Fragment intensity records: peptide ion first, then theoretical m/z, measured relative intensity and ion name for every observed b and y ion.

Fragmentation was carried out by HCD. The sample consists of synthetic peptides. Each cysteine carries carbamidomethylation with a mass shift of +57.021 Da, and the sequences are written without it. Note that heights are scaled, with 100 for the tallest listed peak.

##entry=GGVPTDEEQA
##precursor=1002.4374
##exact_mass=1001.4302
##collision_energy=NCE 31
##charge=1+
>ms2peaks
pk 218.114 8 y2
pk 527.246 6 b6
pk 656.289 15 b7
pk 785.331 10 b8
pk 789.326 100 y7
pk 888.395 4 y8
pk 913.390 5 b9

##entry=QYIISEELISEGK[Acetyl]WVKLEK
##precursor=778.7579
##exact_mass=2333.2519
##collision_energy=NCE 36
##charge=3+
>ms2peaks
pk 147.113 40 y1
pk 276.155 23 y2
pk 292.129 45 b2
pk 389.239 37 y3
pk 405.213 37 b3
pk 515.308 11 y8(2+)
pk 517.334 77 y4
pk 616.403 33 y5
pk 623.346 22 y10(2+)
pk 679.888 8 y11(2+)
pk 736.430 12 y12(2+)
pk 802.482 45 y6
pk 863.415 5 b7
pk 865.472 5 y14(2+)
pk 908.988 4 y15(2+)
pk 972.588 10 y7
pk 1029.609 44 y8
pk 1158.652 29 y9
pk 1245.684 100 y10
pk 1358.768 26 y11
pk 1471.852 5 y12

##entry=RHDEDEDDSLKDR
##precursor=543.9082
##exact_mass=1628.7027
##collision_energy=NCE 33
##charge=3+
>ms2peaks
pk 175.119 58 y1
pk 269.622 27 b4(2+)
pk 309.682 67 y5(2+)
pk 327.136 40 b5(2+)
pk 367.196 55 y6(2+)
pk 391.657 30 b6(2+)
pk 418.241 62 y3
pk 449.170 27 b7(2+)
pk 489.230 40 y8(2+)
pk 506.684 83 b8(2+)
pk 531.325 25 y4
pk 538.237 100 b4
pk 611.265 22 y10(2+)
pk 653.264 40 b5
pk 728.303 30 b12(2+)
pk 733.384 30 y6
pk 848.411 22 y7
pk 897.333 38 b7
pk 1012.360 32 b8

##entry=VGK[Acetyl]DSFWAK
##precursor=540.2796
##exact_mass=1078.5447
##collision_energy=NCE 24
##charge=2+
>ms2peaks
pk 147.113 21 y1
pk 157.097 20 b2
pk 218.150 26 y2
pk 327.203 58 b3
pk 404.229 16 y3
pk 442.230 19 b4
pk 462.235 100 y7(2+)
pk 490.745 70 y8(2+)
pk 529.262 3 b5
pk 551.298 10 y4
pk 638.330 34 y5
pk 676.330 4 b6
pk 753.357 100 y6
pk 862.409 8 b7
pk 923.462 32 y7
pk 933.446 7 b8
pk 980.484 100 y8

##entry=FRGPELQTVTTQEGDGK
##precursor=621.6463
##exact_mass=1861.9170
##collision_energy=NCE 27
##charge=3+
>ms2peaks
pk 147.113 4 y1
pk 204.134 10 y2
pk 294.150 2 b5(2+)
pk 304.177 2 b2
pk 319.161 3 y3
pk 350.692 9 b6(2+)
pk 367.669 4 y7(2+)
pk 376.183 9 y4
pk 414.722 12 b7(2+)
pk 418.193 6 y8(2+)
pk 465.246 24 b8(2+)
pk 467.727 2 y9(2+)
pk 505.225 13 y5
pk 514.780 6 b9(2+)
pk 518.251 3 y10(2+)
pk 565.304 8 b10(2+)
pk 587.294 23 b5
pk 633.284 15 y6
pk 700.378 26 b6
pk 734.332 36 y7
pk 744.378 2 b13(2+)
pk 828.436 24 b7
pk 830.402 1 b15(2+)
pk 835.379 100 y8
pk 929.484 19 b8
pk 934.448 21 y9
pk 1028.552 9 b9
pk 1035.495 26 y10
pk 1129.600 2 b10
pk 1163.554 1 y11